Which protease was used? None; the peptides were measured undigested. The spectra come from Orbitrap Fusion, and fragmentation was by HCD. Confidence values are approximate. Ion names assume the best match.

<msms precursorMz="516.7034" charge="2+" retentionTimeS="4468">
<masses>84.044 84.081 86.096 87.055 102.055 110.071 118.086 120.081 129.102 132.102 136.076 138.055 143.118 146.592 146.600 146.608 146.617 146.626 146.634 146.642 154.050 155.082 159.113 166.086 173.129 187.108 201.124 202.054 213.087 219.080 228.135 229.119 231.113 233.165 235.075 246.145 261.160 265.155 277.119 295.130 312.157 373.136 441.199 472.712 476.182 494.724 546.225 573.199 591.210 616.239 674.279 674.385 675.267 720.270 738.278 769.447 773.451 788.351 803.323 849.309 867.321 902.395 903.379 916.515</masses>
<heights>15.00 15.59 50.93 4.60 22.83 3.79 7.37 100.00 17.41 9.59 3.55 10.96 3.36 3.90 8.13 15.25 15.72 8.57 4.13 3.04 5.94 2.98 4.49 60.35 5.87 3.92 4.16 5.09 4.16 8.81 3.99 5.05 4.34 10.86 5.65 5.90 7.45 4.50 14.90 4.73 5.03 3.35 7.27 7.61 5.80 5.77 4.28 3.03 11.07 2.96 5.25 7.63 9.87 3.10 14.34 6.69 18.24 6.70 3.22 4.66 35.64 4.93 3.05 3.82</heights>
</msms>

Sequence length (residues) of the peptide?
Residues: 9.

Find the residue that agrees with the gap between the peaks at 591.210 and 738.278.
Subtraction gives 147.068, which matches the residue mass of phenylalanine (F) (147.068).

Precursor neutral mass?
1031.392 Da; that is (m/z − 1.00728) times 2.

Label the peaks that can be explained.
[(166.086, "y1 +F"), (295.130, "y2 +E"), (219.080, "b2 +AM[Oxidation]"), (476.182, "b5 +AGE"), (591.210, "b6 +D"), (738.278, "b7 +F"), (867.321, "b8 +E"), (277.119, "y2-H2O"), (155.082, "b2-CH4SO"), (573.199, "b6-H2O"), (674.279, "b7-CH4SO"), (720.270, "b7-H2O"), (803.323, "b8-CH4SO"), (849.309, "b8-H2O"), (373.136, "internal-AGED"), (84.044, "imm(E-H2O)"), (102.055, "imm(E)"), (120.081, "imm(F)")]

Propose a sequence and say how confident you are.
1. AM[Oxidation]AGEDFEF (very high)

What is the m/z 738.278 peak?
The signal at m/z 738.278 is annotated b7: the first 7 residues (AMAGEDF), charge 1+.